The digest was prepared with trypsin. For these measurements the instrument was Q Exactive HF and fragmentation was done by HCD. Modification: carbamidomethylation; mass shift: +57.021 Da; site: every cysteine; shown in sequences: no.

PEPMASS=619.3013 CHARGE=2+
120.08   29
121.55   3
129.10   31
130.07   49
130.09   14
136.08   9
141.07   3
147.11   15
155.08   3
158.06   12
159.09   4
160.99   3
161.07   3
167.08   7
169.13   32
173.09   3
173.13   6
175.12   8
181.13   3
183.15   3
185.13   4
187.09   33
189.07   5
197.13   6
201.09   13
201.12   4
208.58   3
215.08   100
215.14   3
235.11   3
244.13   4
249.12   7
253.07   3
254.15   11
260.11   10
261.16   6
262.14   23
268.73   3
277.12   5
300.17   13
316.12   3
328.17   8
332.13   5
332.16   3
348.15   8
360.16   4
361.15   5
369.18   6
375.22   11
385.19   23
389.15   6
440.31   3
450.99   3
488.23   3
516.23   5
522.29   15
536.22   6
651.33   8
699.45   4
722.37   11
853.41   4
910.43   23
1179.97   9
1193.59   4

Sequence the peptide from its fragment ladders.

Precursor record: m/z 619.3013 | charge 2+ | neutral mass 1236.588 Da.

y series from the C-terminal end, starting value H2O + H+ (19.018):
y1 147.11: +128.09 = K
y2 262.14: +115.03 = D
y3 375.22: +113.08 = L/I
y4 522.29: +147.07 = F
y5 651.33: +129.04 = E
y6 722.37: +71.04 = A
y7 853.41: +131.04 = M
y8 910.43: +57.02 = G
From the final y ion to the full peptide (MH+): 327.17 = a stretch that the mass alone does not identify

b series from the N-terminal end, starting value H+ (1.007):
b1 158.06: +157.05 = M with the terminal +26.02
b2 215.08: +57.02 = G
b3 328.17: +113.09 = L/I
b4 385.19: +57.02 = G
b5 516.23: +131.04 = M

Result: [+26.0157]-MGIGMAEFLDK, 1236.588 Da (calculated). Telling L from I takes more than these masses.

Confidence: 90%
Explained peaks: 215.08 (b2+), 130.07 (a1+), 187.09 (a2+), 129.10 (y1-H2O+), 120.08 (immonium F), 262.14 (y2+), 910.43 (y8+), 385.19 (b4+), 147.11 (y1+), 522.29 (y4+), 130.09 (y1-NH3+), 300.17 (a3+), 201.09 (internal AE), 158.06 (b1+), 375.22 (y3+), 722.37 (y6+), 260.11 (internal GMA), 348.15 (internal AEF), 328.17 (b3+), 651.33 (y5+), 249.12 (internal EF-CO), 389.15 (internal GMAE), 261.16 (internal FL), 277.12 (internal EF), 189.07 (internal GM), 516.23 (b5+), 332.13 (internal MAE), 244.13 (y2-H2O+), 853.41 (y7+), 488.23 (a5+), 173.09 (internal AE-CO), 161.07 (internal GM-CO)